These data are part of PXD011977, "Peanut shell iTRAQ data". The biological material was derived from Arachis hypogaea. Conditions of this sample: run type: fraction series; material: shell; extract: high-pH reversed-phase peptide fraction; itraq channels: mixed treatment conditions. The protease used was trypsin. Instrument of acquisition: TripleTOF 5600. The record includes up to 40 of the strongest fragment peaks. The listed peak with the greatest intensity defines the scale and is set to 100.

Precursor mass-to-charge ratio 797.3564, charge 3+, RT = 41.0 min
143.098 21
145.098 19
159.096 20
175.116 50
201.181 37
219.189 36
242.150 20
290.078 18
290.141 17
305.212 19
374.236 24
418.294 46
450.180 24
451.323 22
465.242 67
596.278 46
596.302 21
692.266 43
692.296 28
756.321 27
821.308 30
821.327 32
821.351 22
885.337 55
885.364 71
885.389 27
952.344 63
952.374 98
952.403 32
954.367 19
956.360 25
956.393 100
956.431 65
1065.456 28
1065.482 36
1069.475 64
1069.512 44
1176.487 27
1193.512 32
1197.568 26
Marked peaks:
| m/z | ion |
|---|---|
| 175.12 | y1+ |
| 242.15 | LQ internal |
| 290.14 | y2+ |
| 305.21 | tag ion |
| 450.18 | y3+ |
| 465.24 | b1+ |
| 596.28 | b2+ |
| 692.27 | y5+ |
| 756.32 | b3+ |
| 821.33 | y6+ |
| 885.36 | b4+ |
| 952.37 | y7+ |
| 956.39 | b5+ |
| 1065.46 | y8+ |
| 1069.48 | b6+ |
| 1176.49 | y9-NH3+ |
| 1193.51 | y9+ |
Best match: [iTRAQ8plex]-C[Carbamidomethyl]MC[Carbamidomethyl]EALQQIMENQC[Carbamidomethyl]DR
Match probability: 0.99
Alternative assignments: none in contention
PTMs: an iTRAQ 8-plex tag on the N-terminus, carbamidomethylation on C1, carbamidomethylation on C3 and carbamidomethylation on C14
Precursor mass error: +8.9 ppm
Explained intensity: 51%
Backbone bonds with an ion: 14 of 15
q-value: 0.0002
Neutral mass: 2389.047 Da
Order not fixed by the main ion series: N12-Q13